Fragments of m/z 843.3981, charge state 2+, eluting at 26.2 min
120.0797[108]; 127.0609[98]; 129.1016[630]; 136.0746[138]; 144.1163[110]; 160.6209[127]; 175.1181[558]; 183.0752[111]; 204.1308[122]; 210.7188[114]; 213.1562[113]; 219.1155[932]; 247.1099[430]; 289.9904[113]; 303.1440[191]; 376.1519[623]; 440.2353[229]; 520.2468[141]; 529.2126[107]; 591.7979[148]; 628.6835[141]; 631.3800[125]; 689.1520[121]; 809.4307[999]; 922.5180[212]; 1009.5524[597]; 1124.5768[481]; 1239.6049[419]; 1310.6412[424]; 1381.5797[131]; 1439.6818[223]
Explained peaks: 175.1181: y1 +R | 440.2353: y3 +QH | 809.4307: y8 | 922.5180: y9 +L | 1009.5524: y10 +S | 1124.5768: y11 +D | 1239.6049: y12 +D | 1310.6412: y13 +A | 1439.6818: y14 +E | 247.1099: b2 +M(+15.99)V | 376.1519: b3 +E | 219.1155: a2
Possible identities:
#1 M(+15.99)VEADDSLGGAAIQHR, 0.99
Precursor error: -1.3 ppm; Intensity explained: 68%; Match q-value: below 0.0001; Protein match: Gelsolin-like domain-containing protein (PTTT1_LOCUS46913, A0A8J9TX63); Residues: 108-123; Residues whose order the peaks leave open: M1-V2, G9-I13, Q14-H15

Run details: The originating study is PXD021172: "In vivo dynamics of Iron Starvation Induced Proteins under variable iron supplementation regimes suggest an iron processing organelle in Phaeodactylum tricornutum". The sample analysed here came from Phaeodactylum tricornutum. Sample details: material: cells. Proteolytic enzyme: trypsin. Instrument for these spectra: Q Exactive Plus.